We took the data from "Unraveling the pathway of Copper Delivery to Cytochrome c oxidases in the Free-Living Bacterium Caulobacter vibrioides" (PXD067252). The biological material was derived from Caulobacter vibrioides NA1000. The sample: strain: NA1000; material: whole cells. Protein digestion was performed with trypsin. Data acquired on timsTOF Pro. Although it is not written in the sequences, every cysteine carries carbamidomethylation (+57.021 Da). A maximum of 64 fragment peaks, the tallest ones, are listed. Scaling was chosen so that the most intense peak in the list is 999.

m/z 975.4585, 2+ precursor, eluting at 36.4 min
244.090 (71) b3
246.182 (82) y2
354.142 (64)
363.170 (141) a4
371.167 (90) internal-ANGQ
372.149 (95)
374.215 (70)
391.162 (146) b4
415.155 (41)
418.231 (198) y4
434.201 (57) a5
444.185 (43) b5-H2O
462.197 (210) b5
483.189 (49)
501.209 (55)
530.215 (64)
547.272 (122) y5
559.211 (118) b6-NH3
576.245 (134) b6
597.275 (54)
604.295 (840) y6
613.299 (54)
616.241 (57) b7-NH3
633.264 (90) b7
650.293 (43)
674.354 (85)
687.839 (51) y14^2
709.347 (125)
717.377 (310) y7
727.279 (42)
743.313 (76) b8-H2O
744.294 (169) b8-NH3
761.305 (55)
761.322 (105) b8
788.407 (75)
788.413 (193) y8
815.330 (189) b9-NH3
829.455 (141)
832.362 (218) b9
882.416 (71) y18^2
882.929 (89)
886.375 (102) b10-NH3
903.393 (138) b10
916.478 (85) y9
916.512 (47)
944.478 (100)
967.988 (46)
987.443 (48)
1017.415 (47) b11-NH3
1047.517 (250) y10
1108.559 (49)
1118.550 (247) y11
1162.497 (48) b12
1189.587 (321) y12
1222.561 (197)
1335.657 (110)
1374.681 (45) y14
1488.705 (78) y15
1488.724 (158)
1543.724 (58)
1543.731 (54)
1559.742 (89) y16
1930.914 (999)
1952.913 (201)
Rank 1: DAGFANGQAAMQAIGEGDVK
Reliability: 99%
Chemical formula: C81H128N24O30S; Calculated mass: 1948.8949 Da; Precursor mass error: +3.9 ppm; Cleavages seen: 16 of 19; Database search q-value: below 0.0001; Protein's organism: Caulobacter vibrioides
Probably mixed in: QQDQLIDYDGVAEVAQR (2+, m/z 974.48): b3 372.15, y3 374.22, b5 613.30, y8 829.46, y9 944.48, y12 1335.66